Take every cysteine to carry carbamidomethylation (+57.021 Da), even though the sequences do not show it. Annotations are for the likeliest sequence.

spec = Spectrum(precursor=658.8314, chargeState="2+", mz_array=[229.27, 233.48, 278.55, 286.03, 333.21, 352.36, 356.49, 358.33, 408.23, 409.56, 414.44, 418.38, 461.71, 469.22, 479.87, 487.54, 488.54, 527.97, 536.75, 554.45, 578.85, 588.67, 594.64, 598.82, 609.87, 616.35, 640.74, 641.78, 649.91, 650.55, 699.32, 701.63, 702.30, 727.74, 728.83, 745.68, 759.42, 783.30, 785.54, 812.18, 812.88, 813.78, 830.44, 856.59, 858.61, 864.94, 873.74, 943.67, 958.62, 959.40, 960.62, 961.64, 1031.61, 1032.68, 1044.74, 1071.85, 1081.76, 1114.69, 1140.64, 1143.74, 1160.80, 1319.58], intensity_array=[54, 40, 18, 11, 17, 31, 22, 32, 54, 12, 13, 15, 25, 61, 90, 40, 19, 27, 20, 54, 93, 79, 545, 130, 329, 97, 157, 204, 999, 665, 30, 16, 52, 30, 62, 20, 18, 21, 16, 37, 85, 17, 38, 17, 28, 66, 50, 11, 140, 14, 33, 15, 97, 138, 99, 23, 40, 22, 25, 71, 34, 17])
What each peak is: {"y4": 487.54, "y5 +E": 616.35, "y6 +E": 745.68, "y7 +Q": 873.74, "y8 +S": 960.62, "y9 +A": 1031.61, "y10 2+ +R": 594.64, "b7": 830.44, "b8 +Q": 958.62, "b8 2+": 479.87, "b9 +I": 1071.85, "y2-NH3": 229.27, "b5-H2O": 554.45, "a10": 1114.69, "parent-H2O 2+": 649.91, "y8 M+1": 961.64}
Peptide: ERASQEEQIAR [0.99]
Mods: none; Precursor mass error: +0.2 ppm; Cleavages seen: 9 of 10; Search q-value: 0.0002; Protein's organism: Homo sapiens; Observed mass: 1315.648 Da; Order not fixed by the main ion series: A10-R11

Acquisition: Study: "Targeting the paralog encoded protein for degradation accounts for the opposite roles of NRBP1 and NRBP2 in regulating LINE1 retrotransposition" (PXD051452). Sample organism: Homo sapiens. Experimental condition: strain: MCF-7; material: cells; extract: immunoprecipitate, in-gel trypsin digest. enzyme=trypsin. Low-resolution MS/MS; allow 0.5 m/z on fragment masses.